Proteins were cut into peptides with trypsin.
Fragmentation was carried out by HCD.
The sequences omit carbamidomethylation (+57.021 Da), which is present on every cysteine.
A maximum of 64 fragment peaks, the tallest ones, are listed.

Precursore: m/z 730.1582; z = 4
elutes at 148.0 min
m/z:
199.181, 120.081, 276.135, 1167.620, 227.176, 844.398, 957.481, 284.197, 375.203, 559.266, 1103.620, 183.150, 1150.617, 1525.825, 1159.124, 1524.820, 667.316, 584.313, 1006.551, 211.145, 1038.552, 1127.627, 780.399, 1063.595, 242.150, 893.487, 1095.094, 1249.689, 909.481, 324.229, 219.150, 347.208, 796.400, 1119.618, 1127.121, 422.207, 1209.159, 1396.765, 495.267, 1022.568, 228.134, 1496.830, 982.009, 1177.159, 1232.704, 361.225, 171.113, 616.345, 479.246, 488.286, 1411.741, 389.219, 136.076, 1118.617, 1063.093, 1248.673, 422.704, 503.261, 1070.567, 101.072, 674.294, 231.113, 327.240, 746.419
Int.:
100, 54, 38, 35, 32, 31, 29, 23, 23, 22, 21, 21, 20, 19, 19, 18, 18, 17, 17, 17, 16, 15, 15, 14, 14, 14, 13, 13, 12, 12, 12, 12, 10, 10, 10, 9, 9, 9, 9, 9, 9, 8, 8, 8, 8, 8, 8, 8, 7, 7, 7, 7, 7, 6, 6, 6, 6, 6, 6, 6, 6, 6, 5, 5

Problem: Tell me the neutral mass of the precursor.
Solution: 2916.604 Da = 4 × (m/z − 1.00728).

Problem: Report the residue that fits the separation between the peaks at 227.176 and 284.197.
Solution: For a gap of 57.021, the match is glycine (G), with residue mass 57.021.

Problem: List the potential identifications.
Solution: ILGAFVQIITFRDYLPILLGDHM(+15.99)QK
P(correct): 99%

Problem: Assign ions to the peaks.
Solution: 422.207 is y3+, 559.266 is y4+, 674.294 is y5+, 844.398 is y7+, 422.704 is y7++, 957.481 is y8+, 479.246 is y8++, 1070.567 is y9+, 1167.620 is y10+, 584.313 is y10++, 982.009 is y16++, 1038.552 is y17++, 1095.094 is y18++, 1159.124 is y19++, 227.176 is b2+, 284.197 is b3+, 495.267 is y4-CH4SO+, 667.316 is y6-CH4SO+, 780.399 is y7-CH4SO+, 893.487 is y8-CH4SO+, 1103.620 is y10-CH4SO+, 1006.551 is y17-CH4SO++, 1063.093 is y18-CH4SO++, 1127.121 is y19-CH4SO++, 1150.617 is y19-NH3++, 199.181 is a2+, 171.113 is internal LG, 183.150 is internal LP-CO, 211.145 is internal LP, 228.134 is internal VQ, 242.150 is internal QI, 276.135 is internal GAF, 324.229 is internal LPI, 375.203 is internal FVQ, 389.219 is internal LGAF, 488.286 is internal FVQI, 101.072 is imm Q, 120.081 is imm F, 136.076 is imm Y, 1063.595 is y18-CH4SO++ 13C, 1127.627 is y19-CH4SO++ 13C

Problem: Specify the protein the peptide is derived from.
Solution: Lactoperoxidase (LPO, P22079), residues 416 to 440.

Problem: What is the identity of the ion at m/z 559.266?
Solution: m/z: 559.266 | Ion: y4+ | Description: the last 4 residues (HMQK), charge 1+